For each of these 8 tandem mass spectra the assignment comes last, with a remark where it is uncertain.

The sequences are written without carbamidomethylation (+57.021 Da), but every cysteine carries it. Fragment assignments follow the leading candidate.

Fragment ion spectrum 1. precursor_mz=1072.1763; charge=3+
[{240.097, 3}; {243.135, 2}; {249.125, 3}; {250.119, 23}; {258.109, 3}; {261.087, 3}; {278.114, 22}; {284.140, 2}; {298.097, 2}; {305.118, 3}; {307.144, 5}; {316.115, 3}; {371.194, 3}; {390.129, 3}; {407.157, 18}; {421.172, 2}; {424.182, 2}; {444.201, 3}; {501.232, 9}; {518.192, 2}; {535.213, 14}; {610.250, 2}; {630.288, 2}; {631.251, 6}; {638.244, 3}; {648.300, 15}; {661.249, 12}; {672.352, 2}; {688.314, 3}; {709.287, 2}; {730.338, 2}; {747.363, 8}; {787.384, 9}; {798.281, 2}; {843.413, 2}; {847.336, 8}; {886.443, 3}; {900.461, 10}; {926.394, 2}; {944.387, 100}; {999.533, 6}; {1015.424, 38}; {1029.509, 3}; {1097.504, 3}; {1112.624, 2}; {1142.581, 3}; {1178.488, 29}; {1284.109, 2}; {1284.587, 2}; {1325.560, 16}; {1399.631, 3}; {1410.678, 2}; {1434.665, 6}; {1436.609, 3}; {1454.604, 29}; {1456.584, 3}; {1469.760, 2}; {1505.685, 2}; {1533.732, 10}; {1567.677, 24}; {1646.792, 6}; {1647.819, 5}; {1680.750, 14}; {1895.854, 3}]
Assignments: y7 = 944.39, y8 = 1015.42, y11 = 1454.60, y9 = 1178.49, y12 = 1567.68, a2 = 250.12, b2 = 278.11, b3 = 407.16, y10 = 1325.56, b5 = 648.30, b4 = 535.21, y13 = 1680.75, y5 = 661.25, b13 = 1533.73, y4 = 501.23, b6 = 747.36, y6 = 847.34, b12 = 1434.67, y2 = 307.14, b2-NH3 = 261.09, internal EQ = 258.11, internal EQI = 371.19, b3-NH3 = 390.13, y11-H2O = 1436.61, y3 = 444.20, internal EQ-H2O = 240.10, internal PWCGHC = 798.28, internal PW = 284.14, internal YEQ = 421.17, b6-NH3 = 730.34, b5-H2O = 630.29, b4-NH3 = 518.19, internal IE = 243.14, internal HC = 298.10, b7-NH3 = 843.41
Assignment: NYEQIVLDDTKDVLIEFYAPWCGHCK via the M+1 peak
Conf.: very strong
Backbone bonds with an ion: 18 of 25
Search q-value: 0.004

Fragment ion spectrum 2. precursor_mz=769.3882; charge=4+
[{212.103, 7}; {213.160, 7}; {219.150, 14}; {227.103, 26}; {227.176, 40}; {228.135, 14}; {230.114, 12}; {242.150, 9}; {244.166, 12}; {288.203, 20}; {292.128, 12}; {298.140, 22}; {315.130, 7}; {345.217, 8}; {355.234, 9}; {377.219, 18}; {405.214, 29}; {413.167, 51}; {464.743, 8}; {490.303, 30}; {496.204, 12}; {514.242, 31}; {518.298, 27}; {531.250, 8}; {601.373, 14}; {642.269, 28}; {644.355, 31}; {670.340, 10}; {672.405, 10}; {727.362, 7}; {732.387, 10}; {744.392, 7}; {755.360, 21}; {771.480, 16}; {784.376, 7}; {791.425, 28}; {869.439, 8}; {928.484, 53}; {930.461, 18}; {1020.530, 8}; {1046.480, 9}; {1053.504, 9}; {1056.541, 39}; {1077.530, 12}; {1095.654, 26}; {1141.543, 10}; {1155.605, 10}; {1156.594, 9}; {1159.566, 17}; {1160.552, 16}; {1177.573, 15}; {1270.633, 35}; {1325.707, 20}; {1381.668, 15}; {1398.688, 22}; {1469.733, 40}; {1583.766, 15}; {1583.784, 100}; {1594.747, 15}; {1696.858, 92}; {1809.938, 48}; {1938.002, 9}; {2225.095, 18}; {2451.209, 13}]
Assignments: no ion series assigned
Assignment: unidentified

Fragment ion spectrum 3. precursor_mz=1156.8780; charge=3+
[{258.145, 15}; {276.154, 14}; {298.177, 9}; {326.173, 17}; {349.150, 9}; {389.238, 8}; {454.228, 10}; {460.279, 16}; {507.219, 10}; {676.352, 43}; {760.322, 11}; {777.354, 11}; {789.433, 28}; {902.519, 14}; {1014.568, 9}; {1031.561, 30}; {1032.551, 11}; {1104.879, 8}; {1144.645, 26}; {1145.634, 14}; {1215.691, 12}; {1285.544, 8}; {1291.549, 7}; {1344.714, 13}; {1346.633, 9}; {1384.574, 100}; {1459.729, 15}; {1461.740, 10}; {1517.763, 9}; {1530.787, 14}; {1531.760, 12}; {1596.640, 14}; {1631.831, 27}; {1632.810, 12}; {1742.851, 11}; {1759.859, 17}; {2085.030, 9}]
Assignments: b15 = 1384.57, y6 = 676.35, y9 = 1031.56, y7 = 789.43, y15 = 1631.83, y10 = 1144.65, internal PDI = 326.17, y4 = 460.28, y2-H2O = 258.15, y13 = 1459.73, b17 = 1596.64, y2 = 276.15, y14 = 1530.79, y8 = 902.52, y12 = 1344.71, y11 = 1215.69, y16-NH3 = 1742.85, b8-NH3 = 760.32, b8 = 777.35, b5 = 507.22, internal PDIQ = 454.23, b3 = 349.15, y19 = 2085.03, y26++ = 1346.63, y3 = 389.24
Assignment: YGQSAGNVGDEGGVAPDIQTADEALELITDAIEK, carrying a sodium ion in place of a proton (+21.982 Da) at an undetermined site
Conf.: strong
From protein: Enolase (BJF96_g7533, A0A2J8FR21)

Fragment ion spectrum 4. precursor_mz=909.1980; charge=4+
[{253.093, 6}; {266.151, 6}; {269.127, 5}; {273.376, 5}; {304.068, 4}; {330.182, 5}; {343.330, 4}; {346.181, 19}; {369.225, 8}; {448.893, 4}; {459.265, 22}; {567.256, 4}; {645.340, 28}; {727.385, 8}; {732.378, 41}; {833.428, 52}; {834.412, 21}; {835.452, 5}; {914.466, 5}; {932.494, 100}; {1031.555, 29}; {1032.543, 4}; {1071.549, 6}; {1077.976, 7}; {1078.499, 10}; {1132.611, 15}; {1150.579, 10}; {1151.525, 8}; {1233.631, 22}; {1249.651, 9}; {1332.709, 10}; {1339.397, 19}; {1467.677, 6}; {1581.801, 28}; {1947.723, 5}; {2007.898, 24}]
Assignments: y8 = 932.49, y7 = 833.43, y6 = 732.38, y9 = 1031.56, y5 = 645.34, b20 = 2007.90, y11 = 1233.63, y4 = 459.27, y3 = 346.18, y10 = 1132.61, y12 = 1332.71, b22++ = 1151.53, b21++ = 1077.98, b2 = 253.09, y8-H2O = 914.47
Assignment: HDKPGLLSM[Oxidation]ANAGPNTN[Deamidated]GSQFFVTTVVTSWLNGR
Conf.: weak
Alternative assignments: HDKPGLLSM[Oxidation]AN[Deamidated]AGPNTNGSQFFVTTVVTSWLNGR [very weak]; HDKPGLLSM[Oxidation]ANAGPN[Deamidated]TNGSQFFVTTVVTSWLNGR [very weak]
From protein: Peptidyl-prolyl cis-trans isomerase (BJF96_g9547, A0A2J8BQY5)

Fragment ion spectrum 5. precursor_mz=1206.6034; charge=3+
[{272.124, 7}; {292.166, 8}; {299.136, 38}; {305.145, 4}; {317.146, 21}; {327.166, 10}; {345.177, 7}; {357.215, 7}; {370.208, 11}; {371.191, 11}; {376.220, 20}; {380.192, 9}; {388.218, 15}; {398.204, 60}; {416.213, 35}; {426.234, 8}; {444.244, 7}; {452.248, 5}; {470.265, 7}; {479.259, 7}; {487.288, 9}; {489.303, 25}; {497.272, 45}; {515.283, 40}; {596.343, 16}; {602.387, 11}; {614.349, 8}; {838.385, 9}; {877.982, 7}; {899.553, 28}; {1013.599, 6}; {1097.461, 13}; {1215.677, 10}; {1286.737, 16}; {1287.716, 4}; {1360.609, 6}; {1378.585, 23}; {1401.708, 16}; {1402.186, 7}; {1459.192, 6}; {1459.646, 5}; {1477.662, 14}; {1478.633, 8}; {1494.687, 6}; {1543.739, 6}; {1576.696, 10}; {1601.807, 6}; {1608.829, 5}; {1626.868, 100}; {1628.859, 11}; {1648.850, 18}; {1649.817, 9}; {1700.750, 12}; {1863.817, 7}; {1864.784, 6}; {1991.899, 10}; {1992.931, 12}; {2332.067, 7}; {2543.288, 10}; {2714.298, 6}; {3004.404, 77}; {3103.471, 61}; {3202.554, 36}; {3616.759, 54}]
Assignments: y16 = 1626.87, y29 = 3004.40, y30 = 3103.47, b5-H2O = 398.20, b6-H2O = 497.27, b6 = 515.28, b4-H2O = 299.14, y31 = 3202.55, b5 = 416.21, y9 = 899.55, y5 = 489.30, b4 = 317.15, y4 = 376.22, y13 = 1286.74, b7-H2O = 596.34, y27++ = 1401.71, a5 = 388.22, b12 = 1097.46, b18 = 1700.75, y6 = 602.39, b20 = 1991.90, y12 = 1215.68, a6 = 487.29, internal YK = 292.17, b7 = 614.35, b19 = 1863.82, internal SGTV = 345.18, y17++ = 877.98, internal GTVV = 357.22, b23 = 2332.07, y28++ = 1459.19, y30-NH3++ = 1543.74, y10 = 1013.60, y31++ = 1601.81, y16-H2O = 1608.83
Assignment: ASGTVVVSDSGDFASIGQYKPQDATTNPSLILAASK with a sodium ion in place of a proton (+21.982 Da); the site is not settled
Conf.: weak

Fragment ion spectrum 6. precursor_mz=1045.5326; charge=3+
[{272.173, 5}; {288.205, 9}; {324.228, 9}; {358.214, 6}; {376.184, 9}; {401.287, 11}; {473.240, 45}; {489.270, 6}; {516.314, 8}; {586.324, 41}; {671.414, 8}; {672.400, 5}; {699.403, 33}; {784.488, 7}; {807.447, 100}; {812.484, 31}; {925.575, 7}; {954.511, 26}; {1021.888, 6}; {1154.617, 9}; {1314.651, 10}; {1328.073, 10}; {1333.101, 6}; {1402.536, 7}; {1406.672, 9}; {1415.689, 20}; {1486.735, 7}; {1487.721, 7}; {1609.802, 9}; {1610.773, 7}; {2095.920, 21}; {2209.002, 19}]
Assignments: y7 = 807.45, internal PIFD = 473.24, b5 = 586.32, b6 = 699.40, b7 = 812.48, y8 = 954.51, y19 = 2095.92, y12 = 1415.69, y20 = 2209.00, y3 = 401.29, y11 = 1314.65, y14 = 1609.80, y10 = 1154.62, b3 = 324.23, y2 = 288.21, internal IFD = 376.18, y4 = 516.31, a6 = 671.41, b8 = 925.58, internal PIF = 358.21, internal IFDL = 489.27
Assignment: LPIFDLLLLGCGPDGHTCSLFPGHDLLR via the M+1 peak
Conf.: very strong
Backbone bonds with an ion: 15 of 27
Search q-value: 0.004
From protein: 6-phosphogluconolactonase (BJF96_g4411, A0A2J8CYH1)

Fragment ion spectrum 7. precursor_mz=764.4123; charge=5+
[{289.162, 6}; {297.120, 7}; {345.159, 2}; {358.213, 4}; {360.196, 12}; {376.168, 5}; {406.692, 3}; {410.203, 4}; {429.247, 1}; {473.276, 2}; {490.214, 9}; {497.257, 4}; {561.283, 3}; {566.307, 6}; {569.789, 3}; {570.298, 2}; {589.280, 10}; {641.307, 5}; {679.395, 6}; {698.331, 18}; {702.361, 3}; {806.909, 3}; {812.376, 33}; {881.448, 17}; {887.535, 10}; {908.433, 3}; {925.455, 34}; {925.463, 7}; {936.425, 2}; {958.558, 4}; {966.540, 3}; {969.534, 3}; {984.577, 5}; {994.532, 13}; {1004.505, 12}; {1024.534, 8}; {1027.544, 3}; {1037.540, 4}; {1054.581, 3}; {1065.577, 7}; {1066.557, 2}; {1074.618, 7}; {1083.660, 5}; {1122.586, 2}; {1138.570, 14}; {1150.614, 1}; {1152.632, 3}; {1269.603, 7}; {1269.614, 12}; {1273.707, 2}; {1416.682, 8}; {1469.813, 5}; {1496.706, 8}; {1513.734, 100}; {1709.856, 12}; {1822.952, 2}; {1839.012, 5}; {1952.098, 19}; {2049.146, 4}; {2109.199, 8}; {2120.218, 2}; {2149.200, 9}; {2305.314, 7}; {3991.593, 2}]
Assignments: y15 = 1513.73, y9 = 812.38, y8 = 698.33, y12 = 1138.57, y13 = 1269.61, y17 = 1709.86, y4 = 360.20, internal PFMNV = 589.28, internal PFMN = 490.21, y15-NH3 = 1496.71, y11 = 1024.53, y14 = 1416.68, y10 = 925.46, internal PLFAH = 566.31, internal PLFAHI = 679.40, y3 = 289.16, internal PFM = 376.17, y7 = 641.31, internal PLF = 358.21, b10 = 1037.54, y5 = 497.26, y12-NH3++ = 561.28, y10-NH3 = 908.43, y12++ = 569.79, internal PFMNVL = 702.36, y9++ = 406.69, y16++ = 806.91, internal PYVL = 473.28, internal MNV = 345.16, y18 = 1822.95, internal PLFA = 429.25, b11 = 1150.61
Assignment: GVPLFAHISDLAGTKKPYVLPVPFMNVLNGGSHAGGR via the M+1 peak
Conf.: strong
Backbone bonds with an ion: 17 of 36
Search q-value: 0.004
From protein: Enolase (BJF96_g7533, A0A2J8FR21)

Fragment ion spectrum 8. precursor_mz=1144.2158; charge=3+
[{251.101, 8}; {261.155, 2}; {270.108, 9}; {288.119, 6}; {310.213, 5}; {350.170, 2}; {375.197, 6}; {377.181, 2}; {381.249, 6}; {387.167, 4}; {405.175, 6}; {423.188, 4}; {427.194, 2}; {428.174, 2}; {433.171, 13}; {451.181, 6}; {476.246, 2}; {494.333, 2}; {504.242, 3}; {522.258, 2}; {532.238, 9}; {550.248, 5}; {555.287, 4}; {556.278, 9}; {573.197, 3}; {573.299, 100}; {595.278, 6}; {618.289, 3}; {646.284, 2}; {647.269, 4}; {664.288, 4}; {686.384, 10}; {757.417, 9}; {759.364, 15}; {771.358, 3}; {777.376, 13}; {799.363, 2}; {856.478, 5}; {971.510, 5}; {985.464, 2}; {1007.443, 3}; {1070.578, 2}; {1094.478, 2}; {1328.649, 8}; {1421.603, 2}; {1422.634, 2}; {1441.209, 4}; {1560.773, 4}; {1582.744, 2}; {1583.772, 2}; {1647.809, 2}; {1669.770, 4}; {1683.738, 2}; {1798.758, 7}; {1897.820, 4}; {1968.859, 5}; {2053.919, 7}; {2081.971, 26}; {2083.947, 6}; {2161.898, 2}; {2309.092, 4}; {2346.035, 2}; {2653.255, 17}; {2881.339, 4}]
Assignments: y5 = 573.30, b7-H2O = 759.36, b4-H2O = 433.17, b7 = 777.38, y6 = 686.38, y5-NH3 = 556.28, y7 = 757.42, b3-H2O = 270.11, b5-H2O = 532.24, internal SY = 251.10, b3 = 288.12, internal PVIA = 381.25, b4 = 451.18, y3 = 375.20, internal IPV = 310.21, y9 = 971.51, y8 = 856.48, b5 = 550.25, a4 = 423.19, y14 = 1560.77, b6 = 664.29, y26 = 2881.34, y5-H2O = 555.29, b6-NH3 = 647.27, y26++ = 1441.21, y15 = 1647.81, internal SYV = 350.17, b6-H2O = 646.28, internal YVN = 377.18, y10 = 1070.58, y2 = 261.16, internal PVIAL = 494.33, y4 = 476.25, a5 = 522.26, internal PTNN = 427.19
Assignment: EASYVNIPVIALCDTDSPTEYVDVAIPTNNK, carrying a sodium ion in place of a proton (+21.982 Da) at an undetermined site
Conf.: strong
From protein: Small ribosomal subunit protein uS2 (RPS0, A0A2J8CH84)

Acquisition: Sample: Verticillium dahliae JR2. The proteins were cleaved with trypsin. The mass spectrometer was Q Exactive HF. Multiply charged fragments may be listed at their singly charged m/z, since the data were charge-deconvoluted.